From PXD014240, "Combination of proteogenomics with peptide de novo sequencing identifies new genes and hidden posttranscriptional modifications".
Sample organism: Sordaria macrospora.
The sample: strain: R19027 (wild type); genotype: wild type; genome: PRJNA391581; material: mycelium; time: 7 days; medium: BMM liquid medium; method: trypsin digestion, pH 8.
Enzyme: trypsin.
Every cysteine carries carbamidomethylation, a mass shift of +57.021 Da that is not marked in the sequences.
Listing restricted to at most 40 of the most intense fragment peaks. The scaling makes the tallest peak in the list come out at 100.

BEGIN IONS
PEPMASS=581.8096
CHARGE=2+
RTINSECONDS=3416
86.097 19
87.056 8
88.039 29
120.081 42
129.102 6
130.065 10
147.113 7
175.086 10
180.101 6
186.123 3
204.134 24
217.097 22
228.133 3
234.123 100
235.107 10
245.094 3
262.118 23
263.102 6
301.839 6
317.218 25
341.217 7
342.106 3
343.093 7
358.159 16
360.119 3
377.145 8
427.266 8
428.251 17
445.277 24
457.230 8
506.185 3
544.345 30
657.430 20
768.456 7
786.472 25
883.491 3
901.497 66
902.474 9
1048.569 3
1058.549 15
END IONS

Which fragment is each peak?
147.113 → y1
204.134 → y2
317.218 → y3
445.277 → y4
544.345 → y5
657.430 → y6
786.472 → y7
901.497 → y8
1048.569 → y9
262.118 → b2
377.145 → b3
506.185 → b4
129.102 → y1-H2O
186.123 → y2-H2O
427.266 → y4-H2O
428.251 → y4-NH3
768.456 → y7-H2O
883.491 → y8-H2O
245.094 → b2-NH3
360.119 → b3-NH3
87.056 → a1
234.123 → a2
228.133 → VQ internal
235.107 → FD-CO internal
263.102 → FD internal
341.217 → LVQ internal
358.159 → DEL internal
457.230 → DELV internal
86.097 → L/I immonium
88.039 → D immonium
120.081 → F immonium

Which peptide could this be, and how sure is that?
NFDELVQLGK
Estimated confidence: very high, 99%
Runners-up: nothing close